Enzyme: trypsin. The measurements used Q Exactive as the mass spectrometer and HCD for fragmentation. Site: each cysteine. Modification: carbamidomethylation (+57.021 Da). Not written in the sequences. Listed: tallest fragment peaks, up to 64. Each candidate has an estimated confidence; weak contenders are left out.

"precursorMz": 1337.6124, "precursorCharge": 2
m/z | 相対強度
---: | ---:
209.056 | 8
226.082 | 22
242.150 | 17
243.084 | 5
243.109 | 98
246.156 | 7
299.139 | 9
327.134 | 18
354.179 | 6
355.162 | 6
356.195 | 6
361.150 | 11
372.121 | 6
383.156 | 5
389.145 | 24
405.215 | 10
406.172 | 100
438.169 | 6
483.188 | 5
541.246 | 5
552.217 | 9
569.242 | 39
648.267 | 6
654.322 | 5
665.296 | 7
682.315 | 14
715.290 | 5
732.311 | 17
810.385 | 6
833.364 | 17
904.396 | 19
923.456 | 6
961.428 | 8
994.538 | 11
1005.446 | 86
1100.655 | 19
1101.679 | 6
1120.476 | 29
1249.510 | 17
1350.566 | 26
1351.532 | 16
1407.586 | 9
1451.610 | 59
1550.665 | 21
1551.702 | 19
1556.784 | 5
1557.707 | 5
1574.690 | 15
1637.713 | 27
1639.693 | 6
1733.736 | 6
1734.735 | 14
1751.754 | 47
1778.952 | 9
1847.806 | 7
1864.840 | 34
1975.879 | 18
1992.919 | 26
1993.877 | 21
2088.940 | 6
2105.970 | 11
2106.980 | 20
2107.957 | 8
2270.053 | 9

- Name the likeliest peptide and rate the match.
  NQYYLQLNSVTTEDTATYYCAR
Certainty: 99%

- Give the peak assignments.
  226.082 is b2-NH3, 242.150 is int LQ, 243.109 is b2, 246.156 is y2, 299.139 is int YY-CO, 327.134 is int YY, 356.195 is int QLN, 389.145 is b3-NH3, 405.215 is int YLQ, 406.172 is b3, 552.217 is b4-NH3, 569.242 is b4, 654.322 is a5, 665.296 is b5-NH3, 682.315 is b5, 715.290 is y5-NH3, 732.311 is y5, 810.385 is b6, 833.364 is y6, 904.396 is y7, 923.456 is b7, 1005.446 is y8, 1120.476 is y9, 1249.510 is y10, 1350.566 is y11, 1451.610 is y12, 1550.665 is y13, 1637.713 is y14, 1733.736 is y15-H2O, 1734.735 is y15-NH3, 1751.754 is y15, 1847.806 is y16-NH3, 1864.840 is y16, 1975.879 is y17-NH3, 1992.919 is y17, 2088.940 is b18-NH3, 2105.970 is b18, 2106.980 is b18 isotope

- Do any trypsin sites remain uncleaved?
  No, none.

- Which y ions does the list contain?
  y2, y5, y6, y7, y8, y9, y10, y11, y12, y13, y14, y15, y16 and y17.

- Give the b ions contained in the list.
  b2, b3, b4, b5, b6, b7 and b18.

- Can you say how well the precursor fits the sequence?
  A theoretical m/z of 1337.6081 puts the error at +3.2 ppm.